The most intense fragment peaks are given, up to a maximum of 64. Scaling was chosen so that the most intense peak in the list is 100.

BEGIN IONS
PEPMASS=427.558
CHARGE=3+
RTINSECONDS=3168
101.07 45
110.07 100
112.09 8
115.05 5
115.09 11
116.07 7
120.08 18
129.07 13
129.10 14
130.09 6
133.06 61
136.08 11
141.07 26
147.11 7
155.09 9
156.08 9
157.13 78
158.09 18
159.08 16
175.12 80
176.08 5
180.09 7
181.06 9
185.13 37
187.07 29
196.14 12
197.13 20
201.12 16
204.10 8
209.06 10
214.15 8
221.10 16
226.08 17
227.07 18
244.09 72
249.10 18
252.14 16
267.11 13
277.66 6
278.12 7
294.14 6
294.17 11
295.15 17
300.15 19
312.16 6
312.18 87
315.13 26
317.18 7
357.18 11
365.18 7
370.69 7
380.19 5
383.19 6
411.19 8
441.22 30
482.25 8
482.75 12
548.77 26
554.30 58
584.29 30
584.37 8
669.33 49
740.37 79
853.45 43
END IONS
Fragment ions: Imm-H 110.07; y2 312.18; y1 175.12; y6 740.37; a2 157.13; internal-DQ 244.09; y4 554.30; y5 669.33; Imm-Q 101.07; y7 853.45; b2 185.13; y10^2 584.29; y3 441.22; internal-AD 187.07; internal-ADQ 315.13; y9^2 548.77; b3 300.15; internal-EH-H2O 249.10; y1-NH3 158.09; y2-NH3 295.15; internal-AD-CO 159.08; internal-EH 267.11; y8-NH3^2 482.75; y2-H2O 294.17; internal-DQL 357.18; y8-H2O^2 482.25; Imm-R-NH3 112.09; b4-NH3 411.19; y6^2 370.69; y4^2 277.66; internal-LEH 380.19
Plausible peptides:
1) LADQLADLEHR - 0.99
Modifications: none; Calculated monoisotopic mass: 1279.6521 Da; Explained intensity: 72%; From protein: Vinculin (Bma-deb-1, A0A0K0JS71); Protein positions: 445-455; Taxon: Brugia malayi; Measured neutral mass: 1279.652 Da

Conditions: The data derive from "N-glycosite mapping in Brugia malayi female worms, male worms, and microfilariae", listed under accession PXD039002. Taxonomy: Brugia malayi. The sample: material: microfilariae; time: microfilariae; treatment: PNGase F deglycosylation in 18O water; extract: total tryptic peptides (no enrichment). Proteolysis: trypsin. Setup: Q Exactive, HCD.